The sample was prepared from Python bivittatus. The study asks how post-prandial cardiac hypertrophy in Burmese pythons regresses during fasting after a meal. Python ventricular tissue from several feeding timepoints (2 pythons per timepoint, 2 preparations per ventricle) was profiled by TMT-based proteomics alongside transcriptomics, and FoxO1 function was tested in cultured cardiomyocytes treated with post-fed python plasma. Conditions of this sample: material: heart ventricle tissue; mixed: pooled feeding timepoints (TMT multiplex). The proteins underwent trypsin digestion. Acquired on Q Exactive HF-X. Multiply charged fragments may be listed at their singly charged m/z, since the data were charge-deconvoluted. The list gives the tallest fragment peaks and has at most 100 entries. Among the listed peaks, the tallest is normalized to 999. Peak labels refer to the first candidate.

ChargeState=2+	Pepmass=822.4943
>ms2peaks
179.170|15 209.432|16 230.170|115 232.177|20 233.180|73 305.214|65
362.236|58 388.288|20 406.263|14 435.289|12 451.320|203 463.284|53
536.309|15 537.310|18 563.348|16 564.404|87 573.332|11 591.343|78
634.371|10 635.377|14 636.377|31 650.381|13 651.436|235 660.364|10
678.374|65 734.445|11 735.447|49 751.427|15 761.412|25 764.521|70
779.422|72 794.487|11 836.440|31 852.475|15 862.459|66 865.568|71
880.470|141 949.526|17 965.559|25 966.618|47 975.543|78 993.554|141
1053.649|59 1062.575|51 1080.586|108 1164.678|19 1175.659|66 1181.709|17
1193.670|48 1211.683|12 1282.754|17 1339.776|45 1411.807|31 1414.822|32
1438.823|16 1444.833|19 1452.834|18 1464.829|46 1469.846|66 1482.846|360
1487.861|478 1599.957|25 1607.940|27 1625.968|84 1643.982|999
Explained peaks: 305.214: whole tag, 362.236: b1, 435.289: a2, 451.320: y1, 463.284: b2, 563.348: a3, 564.404: y2, 573.332: b3-H2O, 591.343: b3, 650.381: a4, 651.436: y3, 660.364: b4-H2O, 678.374: b4, 751.427: a5, 761.412: b5-H2O, 764.521: y4, 779.422: b5, 852.475: a6, 862.459: b6-H2O, 865.568: y5, 880.470: b6, 965.559: a7, 966.618: y6, 975.543: b7-H2O, 993.554: b7, 1053.649: y7, 1062.575: b8-H2O, 1080.586: b8, 1164.678: y8-NH3, 1175.659: b9-H2O, 1181.709: y8, 1193.670: b9, 1282.754: y9, 1643.982: parent
Best candidate: (tmtpro)-GTQSTTISLK(tmtpro), 99%
Molecular formula: C59[13C]14H128N14[15N]4O23; Theoretical neutral mass: 1642.9751 Da; Precursor mass error: -0.6 ppm; Matched intensity: 64%; Bonds covered: 9 of 9; From protein: Alpha-2-macroglobulin (LOC103057914, A0A9F5J5F3); Protein positions: 918-927; Organism: Python bivittatus; Order taken from the database: none